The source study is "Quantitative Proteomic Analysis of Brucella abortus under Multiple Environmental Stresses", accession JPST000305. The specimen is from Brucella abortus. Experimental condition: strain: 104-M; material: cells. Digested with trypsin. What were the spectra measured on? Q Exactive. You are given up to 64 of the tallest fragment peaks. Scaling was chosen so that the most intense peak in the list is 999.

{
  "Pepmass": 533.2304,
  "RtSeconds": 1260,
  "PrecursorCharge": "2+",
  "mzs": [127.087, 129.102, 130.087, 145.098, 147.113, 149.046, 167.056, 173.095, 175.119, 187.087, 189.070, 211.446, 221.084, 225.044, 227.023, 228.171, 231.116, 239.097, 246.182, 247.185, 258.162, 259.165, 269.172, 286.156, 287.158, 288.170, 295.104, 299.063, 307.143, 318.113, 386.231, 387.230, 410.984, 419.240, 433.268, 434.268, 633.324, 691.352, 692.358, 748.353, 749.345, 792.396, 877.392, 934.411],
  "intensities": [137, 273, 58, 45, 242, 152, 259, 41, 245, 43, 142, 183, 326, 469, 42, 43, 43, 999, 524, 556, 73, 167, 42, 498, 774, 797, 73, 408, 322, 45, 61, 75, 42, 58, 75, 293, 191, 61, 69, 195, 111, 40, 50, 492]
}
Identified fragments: 175.119 = y1+ +R; 633.324 = y5+; 748.353 = y6+ +D; 877.392 = y7+ +E; 934.411 = y8+ +G; 189.070 = b2+ +MG; 318.113 = b3+ +E
Top candidate: MGEDSEEIR
Reliability: 0.90
Next best: none in contention
Mods: none
Elemental formula: C41H68N12O19S
Calculated monoisotopic mass: 1064.4444 Da
Error: +1.7 ppm
Explained intensity: 14%
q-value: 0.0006
Termini: one end was not made by the enzyme